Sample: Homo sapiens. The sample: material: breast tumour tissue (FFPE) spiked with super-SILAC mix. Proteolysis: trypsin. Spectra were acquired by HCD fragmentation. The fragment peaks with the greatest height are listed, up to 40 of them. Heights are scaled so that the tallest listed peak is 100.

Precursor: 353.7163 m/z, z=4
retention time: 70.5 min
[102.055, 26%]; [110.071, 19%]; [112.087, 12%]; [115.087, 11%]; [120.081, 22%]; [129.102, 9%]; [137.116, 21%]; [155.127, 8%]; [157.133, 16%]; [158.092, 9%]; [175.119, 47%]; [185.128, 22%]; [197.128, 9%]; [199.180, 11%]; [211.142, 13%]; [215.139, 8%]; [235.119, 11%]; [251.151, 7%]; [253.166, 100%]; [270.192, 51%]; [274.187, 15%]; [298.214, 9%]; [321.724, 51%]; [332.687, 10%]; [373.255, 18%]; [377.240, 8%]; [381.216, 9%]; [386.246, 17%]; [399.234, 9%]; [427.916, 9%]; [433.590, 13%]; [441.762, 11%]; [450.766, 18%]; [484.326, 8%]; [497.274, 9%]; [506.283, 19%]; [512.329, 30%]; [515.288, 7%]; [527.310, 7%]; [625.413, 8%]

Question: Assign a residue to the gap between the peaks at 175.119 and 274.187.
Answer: They sit 99.068 apart, and that matches valine (V) (residue mass 99.068).

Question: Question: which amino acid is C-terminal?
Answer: R (arginine).

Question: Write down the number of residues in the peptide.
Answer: Residues: 11.

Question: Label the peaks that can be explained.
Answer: y1 +R (175.119), y2 +V (274.187), y3 +V (373.255), y5 2+ +IR (321.724), y6 2+ +E (386.246), y7 2+ +E (450.766), y8 2+ +E (515.288), y10 3+ +RI (433.590), b2 +LR (270.192), y1-NH3 (158.092), y5-NH3 (625.413), y6-H2O 2+ (377.240), y7-H2O 2+ (441.762), y8-H2O 2+ (506.283), b2-NH3 (253.166), RIE internal (399.234), Imm-E (102.055), Imm-R-NH3 (112.087)

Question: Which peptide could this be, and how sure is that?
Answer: LRIEEEIRVVR
Est. probability: 99%

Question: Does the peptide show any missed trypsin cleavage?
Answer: After R2 and R8; 2 in total.

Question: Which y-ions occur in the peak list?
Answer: y1, y2, y3, y5, y6, y7, y8 and y10.

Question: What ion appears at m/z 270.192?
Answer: The signal at m/z 270.192 is annotated b2: the first 2 residues (LR), charge 1+.

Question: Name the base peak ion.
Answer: The ion b2-NH3 gives the peak at m/z 253.166; it corresponds to the first 2 residues (LR), charge 1+ after loss of ammonia.